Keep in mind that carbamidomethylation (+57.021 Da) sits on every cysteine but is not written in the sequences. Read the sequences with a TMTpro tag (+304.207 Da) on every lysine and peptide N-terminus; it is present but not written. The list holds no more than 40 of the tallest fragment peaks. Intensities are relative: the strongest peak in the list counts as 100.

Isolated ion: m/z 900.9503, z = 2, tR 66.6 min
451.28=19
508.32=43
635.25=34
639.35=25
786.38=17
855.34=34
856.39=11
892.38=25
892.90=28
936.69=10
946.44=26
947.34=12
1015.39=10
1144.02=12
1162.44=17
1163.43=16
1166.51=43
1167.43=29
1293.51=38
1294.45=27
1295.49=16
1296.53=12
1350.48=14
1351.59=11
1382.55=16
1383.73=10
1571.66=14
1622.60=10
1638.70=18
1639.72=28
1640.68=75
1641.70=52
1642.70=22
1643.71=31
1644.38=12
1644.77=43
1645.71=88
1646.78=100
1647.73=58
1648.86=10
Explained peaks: 451.28 -> y1, 508.32 -> y2, 635.25 -> b3, 639.35 -> y3, 786.38 -> y4, 855.34 -> b5, 856.39 -> b5 13C, 892.90 -> precursor-NH3++, 946.44 -> y5, 947.34 -> y5 13C, 1015.39 -> b6, 1162.44 -> b7, 1166.51 -> y7, 1167.43 -> y7 13C, 1293.51 -> b8, 1294.45 -> b8 13C, 1350.48 -> b9, 1351.59 -> b9 13C, 1382.55 -> y9, 1383.73 -> y9 13C
Suggested sequence: NSEGYCFMGK
Confidence: 0.99
Modified residues: only the fixed ones
Calculated mass: 1799.8832 Da
Precursor mass error: +1.6 ppm
Bond coverage: 7 of 9
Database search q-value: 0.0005
Order taken from the database: S2-E3, G4-Y5

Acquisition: The biological source of the sample is Macaca mulatta. Adult male rhesus macaques consumed daily THC edibles with stepwise dose increases, then stopped THC; each animal served as its own control. Seminal fluid was sampled before THC, at moderate and heavy THC doses, and after discontinuation, and compared by TMT quantitative proteomics. Conditions of this sample: run type: fraction series; material: seminal fluid; mixed conditions: pre-THC, moderate THC, heavy THC and post-discontinuation samples plus pooled reference. The proteins had been digested by trypsin. Tandem mass spectra were obtained on Orbitrap Fusion. Fragment m/z values are accurate only to about 0.5.